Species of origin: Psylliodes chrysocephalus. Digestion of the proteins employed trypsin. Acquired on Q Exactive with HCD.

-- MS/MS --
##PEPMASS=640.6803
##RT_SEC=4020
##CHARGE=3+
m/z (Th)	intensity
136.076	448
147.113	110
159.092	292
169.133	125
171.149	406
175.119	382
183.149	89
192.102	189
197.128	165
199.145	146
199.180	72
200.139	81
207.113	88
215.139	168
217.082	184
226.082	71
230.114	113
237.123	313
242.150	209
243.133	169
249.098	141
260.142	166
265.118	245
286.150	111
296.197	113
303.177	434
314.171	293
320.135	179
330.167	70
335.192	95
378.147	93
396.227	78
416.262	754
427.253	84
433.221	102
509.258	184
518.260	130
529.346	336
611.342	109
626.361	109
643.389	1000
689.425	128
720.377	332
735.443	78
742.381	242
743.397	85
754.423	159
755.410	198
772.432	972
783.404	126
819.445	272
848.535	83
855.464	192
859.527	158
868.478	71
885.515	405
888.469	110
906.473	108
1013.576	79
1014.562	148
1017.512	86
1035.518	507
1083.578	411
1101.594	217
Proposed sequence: YTMKPVVSELENLLQR
Match confidence: very high
Not ruled out: none found
Modified residues: none
Theoretical neutral mass: 1919.0186 Da
Mass error: +0.2 ppm
Cleavages seen: 11 of 15
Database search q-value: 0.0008
Stretches of unproven order: Y1-T2, M3-V6
Peak labels: {"y1": 175.12, "y2": 303.18, "y3": 416.26, "y4": 529.35, "y5": 643.39, "y6": 772.43, "y7": 885.52, "y8": 1014.56, "y9": 1101.59, "b2": 265.12, "b6": 720.38, "b7": 819.45, "b8": 906.47, "b9": 1035.52, "b9 2+": 518.26, "y2-NH3": 286.15, "y5-NH3": 626.36, "y6-H2O": 754.42, "y6-NH3": 755.41, "y9-H2O": 1083.58, "b3-H2O": 378.15, "b8-H2O": 888.47, "b9-H2O": 1017.51, "b9-H2O 2+": 509.26, "a2": 237.12, "PV-CO internal": 169.13, "VV-CO internal": 171.15, "PV internal": 197.13, "VV internal": 199.15, "EL-CO internal": 215.14, "SE internal": 217.08, "LQ internal": 242.15, "EL internal": 243.13, "MK internal": 260.14, "PVV internal": 296.20, "SEL internal": 330.17, "Y immonium": 136.08}